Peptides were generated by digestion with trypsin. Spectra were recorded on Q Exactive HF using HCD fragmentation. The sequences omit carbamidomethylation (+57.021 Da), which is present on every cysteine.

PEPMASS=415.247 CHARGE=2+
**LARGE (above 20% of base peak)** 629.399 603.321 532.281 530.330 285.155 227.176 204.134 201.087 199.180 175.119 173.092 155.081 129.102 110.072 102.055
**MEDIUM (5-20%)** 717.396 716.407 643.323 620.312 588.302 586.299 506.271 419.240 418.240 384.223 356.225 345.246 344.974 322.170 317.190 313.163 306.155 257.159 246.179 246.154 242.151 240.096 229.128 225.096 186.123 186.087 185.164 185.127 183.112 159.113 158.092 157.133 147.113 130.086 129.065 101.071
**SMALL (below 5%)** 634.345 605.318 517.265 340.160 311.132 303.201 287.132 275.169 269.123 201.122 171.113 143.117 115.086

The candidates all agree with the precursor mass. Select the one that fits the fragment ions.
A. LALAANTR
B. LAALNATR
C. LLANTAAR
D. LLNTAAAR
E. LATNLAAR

C, LLANTAAR. A count of matched b and y ions gives 4 for A, 3 for B, 8 for C, 6 for D and 5 for E.

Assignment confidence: 90%
Assignments: {"158.092": "y1-NH3", "175.119": "y1", "199.180": "a2", "227.176": "b2", "229.128": "y2-NH3", "246.154": "y2", "317.190": "y3", "418.240": "y4", "532.281": "y5", "586.299": "y6-NH3", "603.321": "y6", "716.407": "y7"}